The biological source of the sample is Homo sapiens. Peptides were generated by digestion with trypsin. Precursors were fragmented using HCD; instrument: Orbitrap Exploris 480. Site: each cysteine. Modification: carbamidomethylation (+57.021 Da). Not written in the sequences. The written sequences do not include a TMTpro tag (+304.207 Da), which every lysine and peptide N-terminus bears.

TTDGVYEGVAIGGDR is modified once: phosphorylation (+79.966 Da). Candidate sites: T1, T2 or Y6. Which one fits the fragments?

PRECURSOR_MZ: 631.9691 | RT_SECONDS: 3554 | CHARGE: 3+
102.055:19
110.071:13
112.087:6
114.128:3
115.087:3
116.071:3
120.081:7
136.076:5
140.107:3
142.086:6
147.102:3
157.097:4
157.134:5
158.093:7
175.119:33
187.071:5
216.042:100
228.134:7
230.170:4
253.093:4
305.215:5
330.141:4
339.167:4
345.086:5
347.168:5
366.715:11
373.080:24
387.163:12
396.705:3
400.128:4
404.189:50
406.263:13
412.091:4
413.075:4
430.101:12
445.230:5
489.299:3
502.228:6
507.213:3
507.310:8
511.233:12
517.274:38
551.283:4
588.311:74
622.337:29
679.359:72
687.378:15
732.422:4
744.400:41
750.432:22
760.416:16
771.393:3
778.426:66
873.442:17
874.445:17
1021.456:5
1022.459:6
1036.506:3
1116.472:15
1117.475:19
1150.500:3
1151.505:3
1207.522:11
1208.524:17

b3 at 622.337, b4 at 679.359 and b5 at 778.426 will fit Y6 but will not fit T2. The signal assigned to b3 at 622.337, b4 at 679.359 and b5 at 778.426 is compatible with Y6 and not with T1. The modification is placed on Y6, which gives TTDGVY[Phospho]EGVAIGGDR.

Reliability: almost certain
Peak labels: 102.055 [imm(E)], 112.087 [imm(R-NH3)], 136.076 [imm(Y)], 157.097 [internal GV], 158.093 [y1-NH3], 175.119 [y1], 187.071 [internal EG], 216.042 [imm(Y(ph))], 228.134 [internal GVA], 305.215 [tag ion], 330.141 [y3-NH3], 345.086 [internal Y[Phospho]E-CO], 347.168 [y3], 373.080 [internal Y[Phospho]E], 387.163 [y4-NH3], 400.128 [internal GVY[Phospho]], 404.189 [y4], 406.263 [b1], 412.091 [internal Y[Phospho]EG-H2O], 430.101 [internal Y[Phospho]EG], 489.299 [b2-H2O], 507.310 [b2], 517.274 [y5], 588.311 [y6], 622.337 [b3], 679.359 [b4], 687.378 [y7], 744.400 [y8], 750.432 [a5], 760.416 [b5-H2O], 778.426 [b5], 873.442 [y9], 874.445 [y9 M+1], 1021.456 [b6], 1116.472 [y10], 1117.475 [y10 M+1], 1150.500 [b7], 1151.505 [b7 M+1], 1207.522 [b8]